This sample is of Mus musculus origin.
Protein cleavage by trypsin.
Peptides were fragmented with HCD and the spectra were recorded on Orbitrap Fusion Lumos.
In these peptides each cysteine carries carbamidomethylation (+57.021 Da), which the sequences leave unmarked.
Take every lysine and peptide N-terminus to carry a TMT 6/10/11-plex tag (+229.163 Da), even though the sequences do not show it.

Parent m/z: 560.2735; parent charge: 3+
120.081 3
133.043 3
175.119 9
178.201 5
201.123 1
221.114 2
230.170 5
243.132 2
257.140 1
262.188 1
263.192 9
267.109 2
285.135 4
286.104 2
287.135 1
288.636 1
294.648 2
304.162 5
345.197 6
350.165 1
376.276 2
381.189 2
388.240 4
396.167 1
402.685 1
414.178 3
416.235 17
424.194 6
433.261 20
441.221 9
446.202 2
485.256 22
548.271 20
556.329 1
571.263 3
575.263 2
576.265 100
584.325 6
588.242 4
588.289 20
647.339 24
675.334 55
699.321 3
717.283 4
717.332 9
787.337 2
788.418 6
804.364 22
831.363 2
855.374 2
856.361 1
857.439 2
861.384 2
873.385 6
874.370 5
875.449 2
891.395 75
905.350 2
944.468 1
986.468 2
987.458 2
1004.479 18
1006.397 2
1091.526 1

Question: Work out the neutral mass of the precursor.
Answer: The m/z less the proton mass (1.00728), all multiplied by 3, is 1677.799 Da.

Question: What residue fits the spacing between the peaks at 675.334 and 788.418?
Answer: The observed gap, 113.084, agrees with the residue mass of leucine or isoleucine (L/I), 113.084.

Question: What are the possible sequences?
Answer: {"DACVISSEFHER": "high, 99%"}

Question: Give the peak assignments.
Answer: 175.119 = y(1) | 304.162 = y(2) | 441.221 = y(3) | 221.114 = y(3)++ | 588.289 = y(4) | 294.648 = y(4)++ | 717.332 = y(5) | 804.364 = y(6) | 402.685 = y(6)++ | 891.395 = y(7) | 446.202 = y(7)++ | 1004.479 = y(8) | 345.197 = b(1) | 416.235 = b(2) | 576.265 = b(3) | 675.334 = b(4) | 788.418 = b(5) | 875.449 = b(6) | 1091.526 = b(8) | 287.135 = y(2)-NH3 | 424.194 = y(3)-NH3 | 571.263 = y(4)-NH3 | 699.321 = y(5)-H2O | 350.165 = y(5)-H2O++ | 787.337 = y(6)-NH3 | 873.385 = y(7)-H2O | 874.370 = y(7)-NH3 | 986.468 = y(8)-H2O | 987.458 = y(8)-NH3 | 857.439 = b(6)-H2O | 944.468 = b(7)-H2O | 388.240 = a(2) | 548.271 = a(3) | 647.339 = a(4) | 201.123 = internal IS | 257.140 = internal FH-CO | 267.109 = internal HE | 285.135 = internal FH | 396.167 = internal EFH-H2O | 414.178 = internal EFH | 120.081 = imm(F) | 133.043 = imm(C(cam)) | 230.170 = tag ion

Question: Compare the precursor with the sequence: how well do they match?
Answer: m/z calculated: 560.2734. Resulting error: +0.2 ppm.